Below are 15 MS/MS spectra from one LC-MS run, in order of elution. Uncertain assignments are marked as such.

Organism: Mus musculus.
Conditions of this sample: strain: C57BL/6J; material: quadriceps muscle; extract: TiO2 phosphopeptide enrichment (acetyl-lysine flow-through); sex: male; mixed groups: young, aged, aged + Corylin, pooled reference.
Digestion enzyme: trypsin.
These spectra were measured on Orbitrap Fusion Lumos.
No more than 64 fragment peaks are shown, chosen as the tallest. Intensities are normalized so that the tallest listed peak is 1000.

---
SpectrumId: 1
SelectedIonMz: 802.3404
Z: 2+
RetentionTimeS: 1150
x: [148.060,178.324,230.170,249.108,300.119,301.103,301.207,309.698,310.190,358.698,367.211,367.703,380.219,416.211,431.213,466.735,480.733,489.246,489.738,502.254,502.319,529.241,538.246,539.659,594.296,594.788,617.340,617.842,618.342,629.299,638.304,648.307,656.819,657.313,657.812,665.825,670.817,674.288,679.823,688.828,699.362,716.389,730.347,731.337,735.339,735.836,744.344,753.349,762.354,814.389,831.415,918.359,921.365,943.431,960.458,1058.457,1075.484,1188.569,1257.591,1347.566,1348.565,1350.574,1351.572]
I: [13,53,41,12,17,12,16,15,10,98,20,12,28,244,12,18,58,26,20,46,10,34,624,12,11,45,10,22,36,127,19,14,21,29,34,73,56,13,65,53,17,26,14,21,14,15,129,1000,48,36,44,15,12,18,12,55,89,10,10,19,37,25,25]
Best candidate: [TMT6plex]-ASRGDDEDIS[Phospho]TE (good, 95%)
Modified residues: a TMT 6/10/11-plex tag on the N-terminus and phosphorylation on S10 | Mass error: +3.1 ppm | Matched intensity: 69% | Termini: one end was not made by the enzyme | Order not shown by the fragments: S2-D5
Identified fragments:
m/z 148.060: y1
m/z 230.170: cleaved tag
m/z 249.108: y2
m/z 301.207: b1
m/z 416.211: b6 2+
m/z 431.213: y4-H3PO4
m/z 480.733: b7 2+
m/z 529.241: b8-H2O 2+
m/z 538.246: b8 2+
m/z 594.788: b9 2+
m/z 629.299: b10-H3PO4 2+
m/z 679.823: b11-H3PO4 2+
m/z 699.362: b5-NH3
m/z 716.389: b5
m/z 753.349: p-H3PO4 2+
m/z 814.389: b6-NH3
m/z 831.415: b6
m/z 943.431: b7-NH3
m/z 960.458: b7
m/z 1058.457: b8-NH3
m/z 1075.484: b8
m/z 1188.569: b9
m/z 1257.591: b10-H3PO4

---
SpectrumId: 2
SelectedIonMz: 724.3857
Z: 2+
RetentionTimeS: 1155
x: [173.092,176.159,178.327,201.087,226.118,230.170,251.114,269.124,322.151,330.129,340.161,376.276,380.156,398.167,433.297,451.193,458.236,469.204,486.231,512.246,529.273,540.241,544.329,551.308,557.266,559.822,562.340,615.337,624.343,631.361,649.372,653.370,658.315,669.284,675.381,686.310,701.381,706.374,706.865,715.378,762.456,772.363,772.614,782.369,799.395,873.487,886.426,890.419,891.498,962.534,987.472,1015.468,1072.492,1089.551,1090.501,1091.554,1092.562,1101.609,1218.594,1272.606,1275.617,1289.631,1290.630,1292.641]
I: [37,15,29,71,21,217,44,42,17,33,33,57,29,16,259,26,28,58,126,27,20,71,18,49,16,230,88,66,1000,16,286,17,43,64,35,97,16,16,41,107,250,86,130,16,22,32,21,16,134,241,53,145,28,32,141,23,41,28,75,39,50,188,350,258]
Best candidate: AEERAELSEGK[TMT6plex] (firm, 99%)
Modified residues: a TMT 6/10/11-plex tag on K11 | Mass error: +3.5 ppm | Matched intensity: 68% | Order not shown by the fragments: A1-E2
Identified fragments:
m/z 173.092: a2
m/z 201.087: b2
m/z 230.170: cleaved tag
m/z 330.129: b3
m/z 376.276: y1
m/z 433.297: y2
m/z 458.236: a4
m/z 469.204: b4-NH3
m/z 486.231: b4
m/z 529.273: a5
m/z 540.241: b5-NH3
m/z 544.329: y3-H2O
m/z 551.308: y8-NH3 2+
m/z 557.266: b5
m/z 559.822: y8 2+
m/z 562.340: y3
m/z 615.337: y9-H2O 2+
m/z 624.343: y9 2+
m/z 631.361: y4-H2O
m/z 649.372: y4
m/z 658.315: a6
m/z 669.284: b6-NH3
m/z 686.310: b6
m/z 715.378: p-H2O 2+
m/z 762.456: y5
m/z 782.369: b7-NH3
m/z 799.395: b7
m/z 873.487: y6-H2O
m/z 886.426: b8
m/z 891.498: y6
m/z 962.534: y7
m/z 987.472: a9
m/z 1015.468: b9
m/z 1072.492: b10
m/z 1101.609: y8-NH3

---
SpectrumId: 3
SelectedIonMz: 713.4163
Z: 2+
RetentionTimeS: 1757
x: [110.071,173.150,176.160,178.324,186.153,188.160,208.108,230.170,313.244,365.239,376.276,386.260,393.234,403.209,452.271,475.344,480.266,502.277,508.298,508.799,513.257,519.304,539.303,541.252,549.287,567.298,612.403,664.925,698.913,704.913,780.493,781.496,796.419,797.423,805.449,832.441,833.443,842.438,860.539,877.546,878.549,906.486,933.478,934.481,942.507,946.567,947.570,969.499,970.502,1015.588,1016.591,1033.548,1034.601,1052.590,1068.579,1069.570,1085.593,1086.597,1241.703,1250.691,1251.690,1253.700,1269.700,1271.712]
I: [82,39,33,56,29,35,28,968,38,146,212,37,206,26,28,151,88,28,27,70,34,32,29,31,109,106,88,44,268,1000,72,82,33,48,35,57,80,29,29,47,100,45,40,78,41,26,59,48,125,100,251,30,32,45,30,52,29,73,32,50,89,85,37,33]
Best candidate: [TMT6plex]-YSS[Dehydrated]PPAHVK[TMT6plex] (good, 85%)
Modified residues: a TMT 6/10/11-plex tag on the N-terminus, dehydration on S3 and a TMT 6/10/11-plex tag on K9 | Mass error: -0.1 ppm | Matched intensity: 41% | Order not shown by the fragments: P5-A6
Identified fragments:
m/z 110.071: imm(H)
m/z 230.170: cleaved tag
m/z 365.239: a1
m/z 376.276: y1
m/z 393.234: b1
m/z 403.209: internal PPAH
m/z 452.271: a2
m/z 475.344: y2
m/z 480.266: b2
m/z 502.277: internal PPAHV
m/z 508.298: y8-H2O 2+
m/z 549.287: b3
m/z 612.403: y3
m/z 780.493: y5
m/z 796.419: b6-H2O
m/z 877.546: y6
m/z 933.478: b7-H2O
m/z 946.567: y7
m/z 1015.588: y8-H2O

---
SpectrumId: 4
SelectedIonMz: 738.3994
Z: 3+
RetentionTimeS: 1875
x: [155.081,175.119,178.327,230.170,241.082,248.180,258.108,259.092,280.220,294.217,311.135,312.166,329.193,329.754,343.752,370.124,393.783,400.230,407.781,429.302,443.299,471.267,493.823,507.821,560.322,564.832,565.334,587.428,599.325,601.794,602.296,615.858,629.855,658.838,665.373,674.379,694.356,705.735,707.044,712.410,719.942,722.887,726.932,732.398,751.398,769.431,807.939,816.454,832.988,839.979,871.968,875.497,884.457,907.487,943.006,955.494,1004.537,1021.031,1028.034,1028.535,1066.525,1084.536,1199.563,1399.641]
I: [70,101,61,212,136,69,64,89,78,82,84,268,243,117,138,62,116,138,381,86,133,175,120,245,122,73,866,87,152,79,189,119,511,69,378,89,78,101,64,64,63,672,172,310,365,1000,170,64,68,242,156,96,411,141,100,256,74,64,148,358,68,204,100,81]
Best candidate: [TMT6plex]-K[TMT6plex]VQAEDEAN[Deamidated]GLQAAPGR (firm, 99%)
Modified residues: a TMT 6/10/11-plex tag on the N-terminus, a TMT 6/10/11-plex tag on K1 and deamidation on N9 | Mass error: -4.1 ppm | Matched intensity: 71% | Order not shown by the fragments: P15-G16
Identified fragments:
m/z 155.081: internal PG
m/z 175.119: y1
m/z 230.170: cleaved tag
m/z 294.217: b1 2+
m/z 312.166: y3-NH3
m/z 329.193: y3
m/z 343.752: b2 2+
m/z 400.230: y4
m/z 407.781: b3 2+
m/z 443.299: b4 2+
m/z 471.267: y5
m/z 507.821: b5 2+
m/z 565.334: b6 2+
m/z 587.428: b1
m/z 599.325: y6
m/z 629.855: b7 2+
m/z 665.373: b8 2+
m/z 712.410: y7
m/z 722.887: b9 2+
m/z 732.398: p-H2O 3+
m/z 751.398: b10 2+
m/z 769.431: y8
m/z 807.939: b11 2+
m/z 871.968: b12 2+
m/z 884.457: y9
m/z 907.487: b13 2+
m/z 943.006: b14 2+
m/z 955.494: y10
m/z 1066.525: y11-H2O
m/z 1084.536: y11
m/z 1199.563: y12
m/z 1399.641: y14

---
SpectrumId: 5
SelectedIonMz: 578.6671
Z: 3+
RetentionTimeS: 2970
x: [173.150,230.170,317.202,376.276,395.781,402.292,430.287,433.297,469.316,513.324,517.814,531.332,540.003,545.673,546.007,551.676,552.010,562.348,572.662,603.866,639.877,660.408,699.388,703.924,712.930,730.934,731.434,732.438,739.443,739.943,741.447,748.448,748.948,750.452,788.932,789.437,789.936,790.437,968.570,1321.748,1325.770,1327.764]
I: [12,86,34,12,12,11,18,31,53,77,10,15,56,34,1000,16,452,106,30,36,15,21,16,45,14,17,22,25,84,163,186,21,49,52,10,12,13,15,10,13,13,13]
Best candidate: [TMT6plex]-SLT[Phospho]GEFK[TMT6plex]GK[TMT6plex] (firm, 99%)
Modified residues: a TMT 6/10/11-plex tag on the N-terminus, phosphorylation on T3, a TMT 6/10/11-plex tag on K7 and a TMT 6/10/11-plex tag on K9 | Mass error: +3.5 ppm | Matched intensity: 53% | Termini: one end was not made by the enzyme | Order not shown by the fragments: G4-E5
Identified fragments:
m/z 230.170: cleaved tag
m/z 317.202: b1
m/z 376.276: y1
m/z 395.781: y3 2+
m/z 402.292: a2
m/z 430.287: b2
m/z 433.297: y2
m/z 469.316: y4 2+
m/z 513.324: b3-H3PO4
m/z 546.007: p-H3PO4 3+
m/z 562.348: y6 2+
m/z 572.662: p-H2O 3+
m/z 603.866: y7-H3PO4 2+
m/z 660.408: y8-H3PO4 2+
m/z 699.388: b5-H3PO4

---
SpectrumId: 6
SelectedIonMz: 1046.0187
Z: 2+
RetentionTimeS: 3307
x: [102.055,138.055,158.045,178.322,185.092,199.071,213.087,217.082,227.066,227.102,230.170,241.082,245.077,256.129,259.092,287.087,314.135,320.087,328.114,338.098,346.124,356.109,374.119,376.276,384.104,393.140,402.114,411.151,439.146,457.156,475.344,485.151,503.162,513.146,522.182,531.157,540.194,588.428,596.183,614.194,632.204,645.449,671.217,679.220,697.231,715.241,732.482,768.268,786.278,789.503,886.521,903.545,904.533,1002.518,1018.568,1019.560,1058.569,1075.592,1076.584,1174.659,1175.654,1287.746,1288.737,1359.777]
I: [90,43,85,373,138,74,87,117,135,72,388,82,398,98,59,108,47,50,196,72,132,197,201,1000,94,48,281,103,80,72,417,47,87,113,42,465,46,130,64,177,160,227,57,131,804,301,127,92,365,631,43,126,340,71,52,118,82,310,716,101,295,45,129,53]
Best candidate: [TMT6plex]-ETT[Phospho]ALVC[Methylthio]DNGSGLVK[TMT6plex] (fair, 70%); [TMT6plex]-ET[Phospho]TALVC[Methylthio]DNGSGLVK[TMT6plex] (speculative, 25%)
The fragments leave the site open.
Identified fragments, taking the likeliest candidate:
m/z 102.055: imm(E)
m/z 230.170: cleaved tag
m/z 376.276: y1
m/z 475.344: y2
m/z 588.428: y3
m/z 645.449: y4
m/z 732.482: y5
m/z 789.503: y6
m/z 886.521: y7-NH3
m/z 903.545: y7
m/z 1018.568: y8

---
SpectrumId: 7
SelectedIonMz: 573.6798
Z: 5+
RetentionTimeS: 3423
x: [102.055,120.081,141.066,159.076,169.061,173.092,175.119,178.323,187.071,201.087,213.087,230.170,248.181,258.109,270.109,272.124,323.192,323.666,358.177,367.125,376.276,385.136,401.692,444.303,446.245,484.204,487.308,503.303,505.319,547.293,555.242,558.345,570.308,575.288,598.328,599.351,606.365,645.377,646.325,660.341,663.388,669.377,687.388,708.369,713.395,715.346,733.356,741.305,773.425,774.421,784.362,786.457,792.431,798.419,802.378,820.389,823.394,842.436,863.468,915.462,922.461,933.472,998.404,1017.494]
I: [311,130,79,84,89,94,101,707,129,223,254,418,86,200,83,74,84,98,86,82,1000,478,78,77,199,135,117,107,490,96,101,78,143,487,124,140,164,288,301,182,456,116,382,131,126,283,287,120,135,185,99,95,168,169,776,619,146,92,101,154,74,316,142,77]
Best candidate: [TMT6plex]-SEEASSLPN[Deamidated]GDVAGEAEGAAEGTEK[TMT6plex] (fair, 80%); [TMT6plex]-SEEASSLPNGDVAGEAEGAAEGTEK[TMT6plex] selected as M+1 (speculative, 10%)
The extra dalton could be deamidation or an isotope peak.
Identified fragments, taking the likeliest candidate:
m/z 102.055: imm(E)
m/z 141.066: internal AS-H2O
m/z 159.076: internal AS
m/z 169.061: internal GE-H2O
m/z 173.092: internal EA-CO
m/z 187.071: internal GE
m/z 201.087: internal EA
m/z 213.087: internal PN[Deamidated]
m/z 230.170: cleaved tag
m/z 258.109: internal AGE
m/z 270.109: internal PN[Deamidated]G
m/z 272.124: internal GDV
m/z 323.192: y4-H2O 2+
m/z 376.276: y1
m/z 385.136: internal PN[Deamidated]GD
m/z 446.245: b2
m/z 484.204: internal PN[Deamidated]GDV
m/z 487.308: y2-H2O
m/z 505.319: y2
m/z 547.293: a3
m/z 555.242: internal PN[Deamidated]GDVA
m/z 575.288: b3
m/z 606.365: y3
m/z 645.377: y4-H2O
m/z 646.325: b4
m/z 663.388: y4
m/z 715.346: b5-H2O
m/z 733.356: b5
m/z 774.421: y5-H2O
m/z 792.431: y5
m/z 802.378: b6-H2O
m/z 820.389: b6
m/z 823.394: y15-NH3 2+
m/z 863.468: y6
m/z 915.462: b7-H2O
m/z 933.472: b7

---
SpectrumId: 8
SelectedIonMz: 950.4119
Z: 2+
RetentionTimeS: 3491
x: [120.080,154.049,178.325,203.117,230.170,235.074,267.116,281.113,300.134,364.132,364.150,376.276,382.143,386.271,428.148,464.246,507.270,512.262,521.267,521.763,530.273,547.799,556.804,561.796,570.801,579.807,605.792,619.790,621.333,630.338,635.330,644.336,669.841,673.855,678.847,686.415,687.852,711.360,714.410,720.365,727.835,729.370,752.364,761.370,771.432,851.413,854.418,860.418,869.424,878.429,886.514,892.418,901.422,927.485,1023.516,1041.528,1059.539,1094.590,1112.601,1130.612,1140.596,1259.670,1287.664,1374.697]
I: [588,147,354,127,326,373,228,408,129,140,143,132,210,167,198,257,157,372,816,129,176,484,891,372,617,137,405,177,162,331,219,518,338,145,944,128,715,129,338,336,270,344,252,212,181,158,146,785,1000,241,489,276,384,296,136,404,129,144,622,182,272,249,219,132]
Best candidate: [TMT6plex]-RAGAEGSS[Phospho]NVFSM[Oxidation]FD (fair, 70%); [TMT6plex]-RAGAEGS[Phospho]SNVFSM[Oxidation]FD (speculative, 25%)
The fragments leave the site open.
Identified fragments, taking the likeliest candidate:
m/z 120.080: imm(F)
m/z 230.170: cleaved tag
m/z 281.113: y2
m/z 364.132: internal FSM[Oxidation]-H2O
m/z 364.150: y3-CH4SO
m/z 382.143: internal FSM[Oxidation]
m/z 386.271: b1
m/z 428.148: y3
m/z 464.246: b8-H3PO4 2+
m/z 521.267: b9-H3PO4 2+
m/z 570.801: b10-H3PO4 2+
m/z 619.790: b10 2+
m/z 644.336: b11-H3PO4 2+
m/z 686.415: a5
m/z 687.852: b12-H3PO4 2+
m/z 714.410: b5
m/z 727.835: b12-H2O 2+
m/z 761.370: b13-H3PO4 2+
m/z 771.432: b6
m/z 901.422: p-H3PO4 2+
m/z 927.485: b8-H3PO4
m/z 1041.528: b9-H3PO4
m/z 1140.596: b10-H3PO4
m/z 1287.664: b11-H3PO4
m/z 1374.697: b12-H3PO4

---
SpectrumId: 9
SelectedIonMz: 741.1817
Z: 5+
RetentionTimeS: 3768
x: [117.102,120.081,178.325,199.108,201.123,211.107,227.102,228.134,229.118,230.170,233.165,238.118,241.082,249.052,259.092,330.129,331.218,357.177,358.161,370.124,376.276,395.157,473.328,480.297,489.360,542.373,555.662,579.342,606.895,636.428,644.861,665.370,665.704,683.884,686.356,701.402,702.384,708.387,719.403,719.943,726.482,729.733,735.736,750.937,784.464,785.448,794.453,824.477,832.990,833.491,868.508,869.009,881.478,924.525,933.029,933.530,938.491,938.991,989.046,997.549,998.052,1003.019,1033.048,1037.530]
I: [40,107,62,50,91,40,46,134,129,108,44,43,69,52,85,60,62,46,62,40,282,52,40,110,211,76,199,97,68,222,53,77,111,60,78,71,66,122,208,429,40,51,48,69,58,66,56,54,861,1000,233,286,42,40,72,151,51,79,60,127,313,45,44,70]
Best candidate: [TMT6plex]-TPEEPPK[TMT6plex]EAPPEDQS[Phospho]PTAEEPTGIFLK[TMT6plex] (fair, 70%); [TMT6plex]-TPEEPPK[TMT6plex]EAPPEDQSPTAEEPT[Phospho]GIFLK[TMT6plex] (speculative, 10%); [TMT6plex]-TPEEPPK[TMT6plex]EAPPEDQSPT[Phospho]AEEPTGIFLK[TMT6plex] (speculative, 10%)
The fragments leave the site open.
Identified fragments, taking the likeliest candidate:
m/z 120.081: imm(F)
m/z 230.170: cleaved tag
m/z 331.218: b1
m/z 376.276: y1
m/z 489.360: y2
m/z 636.428: y3
m/z 683.884: b8 2+
m/z 686.356: b4
m/z 719.403: b9 2+
m/z 938.491: b13 2+
m/z 938.991: b13 2+ iso1

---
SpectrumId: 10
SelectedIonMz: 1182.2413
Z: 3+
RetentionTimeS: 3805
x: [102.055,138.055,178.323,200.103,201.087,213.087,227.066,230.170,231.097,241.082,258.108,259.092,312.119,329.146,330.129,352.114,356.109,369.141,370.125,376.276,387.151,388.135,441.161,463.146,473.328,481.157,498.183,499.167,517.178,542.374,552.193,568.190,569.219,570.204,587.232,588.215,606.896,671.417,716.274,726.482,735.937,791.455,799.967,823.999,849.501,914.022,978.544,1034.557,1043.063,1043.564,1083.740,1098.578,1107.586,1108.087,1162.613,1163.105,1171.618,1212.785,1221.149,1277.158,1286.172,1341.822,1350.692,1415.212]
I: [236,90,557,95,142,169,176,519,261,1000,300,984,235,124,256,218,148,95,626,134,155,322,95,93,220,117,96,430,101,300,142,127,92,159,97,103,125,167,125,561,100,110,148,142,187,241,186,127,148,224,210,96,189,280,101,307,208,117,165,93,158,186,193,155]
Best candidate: [TMT6plex]-MS[Phospho]DEETEQVEEEAQEEEEK[TMT6plex]PRPK[TMT6plex] selected as M+1 (fair, 65%); [TMT6plex]-MSDEET[Phospho]EQVEEEAQEEEEK[TMT6plex]PRPK[TMT6plex] selected as M+1 (speculative, 15%)
The fragments leave the site open.
Identified fragments, taking the likeliest candidate:
m/z 102.055: imm(E)
m/z 230.170: cleaved tag
m/z 376.276: y1
m/z 473.328: y2
m/z 542.374: y5 2+
m/z 606.896: y6 2+
m/z 671.417: y7 2+
m/z 726.482: y4
m/z 735.937: y8 2+
m/z 791.455: y9-H2O 2+
m/z 1083.740: y5
m/z 1212.785: y6
m/z 1341.822: y7

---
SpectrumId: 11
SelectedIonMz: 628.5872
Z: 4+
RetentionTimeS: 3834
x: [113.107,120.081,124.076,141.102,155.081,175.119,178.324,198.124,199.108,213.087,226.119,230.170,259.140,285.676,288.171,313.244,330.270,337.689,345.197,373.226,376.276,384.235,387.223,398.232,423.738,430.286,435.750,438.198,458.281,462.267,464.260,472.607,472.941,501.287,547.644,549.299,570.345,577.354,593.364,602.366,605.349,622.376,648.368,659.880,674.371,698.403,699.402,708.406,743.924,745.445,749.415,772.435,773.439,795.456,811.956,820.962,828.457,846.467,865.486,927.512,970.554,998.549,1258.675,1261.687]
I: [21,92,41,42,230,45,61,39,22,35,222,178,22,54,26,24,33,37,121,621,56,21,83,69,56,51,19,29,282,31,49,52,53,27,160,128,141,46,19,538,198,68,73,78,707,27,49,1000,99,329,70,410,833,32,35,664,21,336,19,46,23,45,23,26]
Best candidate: [TMT6plex]-N[Deamidated]LFS[Phospho]VPGAPDK[TMT6plex]PTVSSVTR (good, 90%)
Modified residues: a TMT 6/10/11-plex tag on the N-terminus, deamidation on N1, phosphorylation on S4 and a TMT 6/10/11-plex tag on K11 | Mass error: +0.4 ppm | Matched intensity: 80% | Order not shown by the fragments: S4-V5, S16-T18
Identified fragments:
m/z 120.081: imm(F)
m/z 155.081: internal PG
m/z 175.119: y1
m/z 199.108: internal PT
m/z 213.087: internal PD
m/z 226.119: internal PGA
m/z 230.170: cleaved tag
m/z 259.140: y2-NH3
m/z 345.197: b1
m/z 423.738: y8 2+
m/z 430.286: a2
m/z 438.198: internal PGAPD
m/z 458.281: b2
m/z 462.267: y4
m/z 472.607: y11 3+
m/z 472.941: y11 3+ iso1
m/z 547.644: y14 3+
m/z 549.299: y5
m/z 570.345: internal PDK[TMT6plex]
m/z 577.354: a3
m/z 593.364: y9-H2O 2+
m/z 602.366: y9 2+
m/z 605.349: b3
m/z 648.368: y6
m/z 659.880: y10 2+
m/z 674.371: b4-H3PO4
m/z 699.402: y11-H2O 2+
m/z 708.406: y11 2+
m/z 743.924: y12 2+
m/z 749.415: y7
m/z 772.435: y13 2+
m/z 773.439: b5-H3PO4
m/z 795.456: internal PGAPDK[TMT6plex]
m/z 811.956: y14-H2O 2+
m/z 820.962: y14 2+
m/z 828.457: y8-H2O
m/z 846.467: y8
m/z 927.512: b7-H3PO4
m/z 998.549: b8-H3PO4

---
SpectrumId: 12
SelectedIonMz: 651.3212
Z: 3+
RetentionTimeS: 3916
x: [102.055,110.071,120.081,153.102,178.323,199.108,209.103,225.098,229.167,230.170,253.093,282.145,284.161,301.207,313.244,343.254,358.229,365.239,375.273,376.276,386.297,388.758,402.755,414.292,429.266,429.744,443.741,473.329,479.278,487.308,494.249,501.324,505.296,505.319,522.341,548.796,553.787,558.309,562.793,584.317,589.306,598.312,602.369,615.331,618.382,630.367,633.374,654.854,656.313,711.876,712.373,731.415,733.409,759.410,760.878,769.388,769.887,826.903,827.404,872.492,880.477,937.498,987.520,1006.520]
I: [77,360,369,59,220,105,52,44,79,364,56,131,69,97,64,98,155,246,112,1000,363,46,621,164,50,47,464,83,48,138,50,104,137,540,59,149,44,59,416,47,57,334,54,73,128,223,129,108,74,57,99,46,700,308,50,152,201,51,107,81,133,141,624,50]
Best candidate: [TMT6plex]-QFLDFGSSNAC[Methylthio]EK[TMT6plex] selected as M+2 (fair, 80%); [TMT6plex]-QFLDFGSSN[Deamidated]AC[Methylthio]EK[TMT6plex] selected as M+1 (speculative, 15%)
The extra dalton could be deamidation or an isotope peak.
Identified fragments, taking the likeliest candidate:
m/z 102.055: imm(E)
m/z 120.081: imm(F)
m/z 230.170: cleaved tag
m/z 358.229: b1
m/z 376.276: y1
m/z 487.308: y2-H2O
m/z 505.296: b2
m/z 505.319: y2
m/z 618.382: b3
m/z 733.409: b4
m/z 880.477: b5
m/z 937.498: b6
m/z 1006.520: b7-H2O

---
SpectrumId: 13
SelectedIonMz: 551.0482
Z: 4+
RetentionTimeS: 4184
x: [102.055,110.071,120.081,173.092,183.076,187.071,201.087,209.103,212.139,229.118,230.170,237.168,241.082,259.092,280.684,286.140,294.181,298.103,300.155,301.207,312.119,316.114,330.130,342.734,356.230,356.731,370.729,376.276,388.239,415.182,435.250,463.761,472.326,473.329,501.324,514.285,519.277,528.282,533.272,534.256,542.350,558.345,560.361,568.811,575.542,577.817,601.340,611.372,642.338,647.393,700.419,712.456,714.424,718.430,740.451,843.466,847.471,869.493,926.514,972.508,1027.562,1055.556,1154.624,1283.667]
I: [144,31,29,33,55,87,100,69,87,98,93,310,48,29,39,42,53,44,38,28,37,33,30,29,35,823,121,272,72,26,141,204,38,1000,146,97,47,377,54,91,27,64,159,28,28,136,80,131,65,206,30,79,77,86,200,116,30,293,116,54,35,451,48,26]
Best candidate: [TMT6plex]-ASLGS[Dehydrated]LEGEVEAEASSPK[TMT6plex] (good, 85%)
Modified residues: a TMT 6/10/11-plex tag on the N-terminus, dehydration on S5 and a TMT 6/10/11-plex tag on K18 | Mass error: +0.4 ppm | Matched intensity: 59% | Order not shown by the fragments: S5-L6
Identified fragments:
m/z 102.055: imm(E)
m/z 173.092: internal EA-CO
m/z 183.076: internal EA-H2O
m/z 187.071: internal EG
m/z 201.087: internal EA
m/z 229.118: internal EV
m/z 230.170: cleaved tag
m/z 237.168: y2 2+
m/z 280.684: y3 2+
m/z 286.140: internal GEV
m/z 298.103: internal EGE-H2O
m/z 300.155: internal LEG
m/z 301.207: b1
m/z 312.119: internal EAE-H2O
m/z 316.114: internal EGE
m/z 330.130: internal EAE
m/z 376.276: y1
m/z 388.239: b2
m/z 415.182: internal EGEV
m/z 473.329: y2
m/z 501.324: b3
m/z 542.350: y3-H2O
m/z 558.345: b4
m/z 560.361: y3
m/z 647.393: y4
m/z 700.419: y5-H2O
m/z 712.456: a6
m/z 718.430: y5
m/z 740.451: b6
m/z 847.471: y6
m/z 869.493: b7
m/z 926.514: b8
m/z 1027.562: a9
m/z 1055.556: b9
m/z 1154.624: b10
m/z 1283.667: b11

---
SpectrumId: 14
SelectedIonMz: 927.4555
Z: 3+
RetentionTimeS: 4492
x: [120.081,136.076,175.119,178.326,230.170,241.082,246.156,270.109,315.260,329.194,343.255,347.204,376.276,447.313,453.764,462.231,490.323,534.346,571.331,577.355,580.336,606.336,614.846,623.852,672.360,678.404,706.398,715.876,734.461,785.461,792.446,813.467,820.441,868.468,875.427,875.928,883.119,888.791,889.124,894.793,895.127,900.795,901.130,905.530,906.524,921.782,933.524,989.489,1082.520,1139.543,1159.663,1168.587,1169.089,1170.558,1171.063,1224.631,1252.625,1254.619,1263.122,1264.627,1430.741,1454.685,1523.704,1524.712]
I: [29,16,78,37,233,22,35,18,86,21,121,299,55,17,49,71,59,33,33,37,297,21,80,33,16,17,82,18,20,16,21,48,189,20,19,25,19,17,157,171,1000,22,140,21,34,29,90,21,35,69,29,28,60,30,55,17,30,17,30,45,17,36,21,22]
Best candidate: [TMT6plex]-IFSENIC[Methylthio]GLSDS[Phospho]PGVSK[TMT6plex]N[Deamidated]TAR (good, 90%)
Modified residues: a TMT 6/10/11-plex tag on the N-terminus, methylthio (MMTS) blocking on C7, phosphorylation on S12, a TMT 6/10/11-plex tag on K17 and deamidation on N18 | Mass error: +4.3 ppm | Matched intensity: 61% | Order not shown by the fragments: S10-D11, P13-V15, S16-K17
Identified fragments:
m/z 120.081: imm(F)
m/z 175.119: y1
m/z 230.170: cleaved tag
m/z 246.156: y2
m/z 315.260: a1
m/z 329.194: y3-H2O
m/z 343.255: b1
m/z 347.204: y3
m/z 453.764: y6 2+
m/z 462.231: y4
m/z 490.323: b2
m/z 571.331: y9-H2O 2+
m/z 577.355: b3
m/z 580.336: y9 2+
m/z 614.846: y10-H3PO4 2+
m/z 672.360: y11-H3PO4 2+
m/z 678.404: a4
m/z 706.398: b4
m/z 715.876: y12-H3PO4 2+
m/z 792.446: a5
m/z 813.467: internal PGVSK[TMT6plex]N[Deamidated]
m/z 820.441: b5
m/z 875.427: y15-H3PO4 2+
m/z 875.928: y15-H3PO4 2+ iso1
m/z 894.793: p-H3PO4 3+
m/z 905.530: a6
m/z 906.524: y6
m/z 921.782: p-NH3 3+
m/z 933.524: b6
m/z 1082.520: b7
m/z 1139.543: b8
m/z 1159.663: y9
m/z 1168.587: b18-H3PO4 2+
m/z 1169.089: b18-H3PO4 2+ iso1
m/z 1170.558: y20-H3PO4 2+
m/z 1171.063: y20-H3PO4 2+ iso1
m/z 1224.631: a9
m/z 1252.625: b9
m/z 1254.619: b20-H3PO4 2+
m/z 1430.741: y12-H3PO4
m/z 1454.685: b11
m/z 1523.704: b12-H3PO4
m/z 1524.712: b12-H3PO4 iso1

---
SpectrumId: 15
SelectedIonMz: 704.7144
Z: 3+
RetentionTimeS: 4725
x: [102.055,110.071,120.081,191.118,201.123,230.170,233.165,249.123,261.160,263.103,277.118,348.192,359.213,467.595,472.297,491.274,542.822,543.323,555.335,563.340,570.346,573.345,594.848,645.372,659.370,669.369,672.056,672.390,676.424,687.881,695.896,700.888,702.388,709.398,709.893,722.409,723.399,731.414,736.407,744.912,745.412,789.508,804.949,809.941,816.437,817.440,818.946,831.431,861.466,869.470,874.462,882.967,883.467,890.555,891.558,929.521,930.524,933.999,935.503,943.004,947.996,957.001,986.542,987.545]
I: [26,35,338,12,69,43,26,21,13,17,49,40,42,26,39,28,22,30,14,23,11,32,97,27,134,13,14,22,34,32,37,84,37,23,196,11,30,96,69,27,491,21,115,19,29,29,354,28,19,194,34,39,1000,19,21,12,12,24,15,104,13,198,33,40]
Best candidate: [TMT6plex]-VYAILTHGIFS[Phospho]GPAISR selected as M+1 (fair, 80%); [TMT6plex]-VYAILTHGIFSGPAIS[Phospho]R selected as M+1 (speculative, 10%)
The fragments leave the site open.
Identified fragments, taking the likeliest candidate:
m/z 110.071: imm(H)
m/z 120.081: imm(F)
m/z 230.170: cleaved tag
m/z 542.822: b8 2+
m/z 543.323: y5
m/z 563.340: b3
m/z 669.369: y7-H3PO4
m/z 676.424: b4
m/z 789.508: b5
m/z 816.437: y8-H3PO4
m/z 817.440: y8-H3PO4 iso1
m/z 890.555: b6
m/z 891.558: b6 iso1
m/z 929.521: y9-H3PO4
m/z 930.524: y9-H3PO4 iso1
m/z 986.542: y10-H3PO4
m/z 987.545: y10-H3PO4 iso1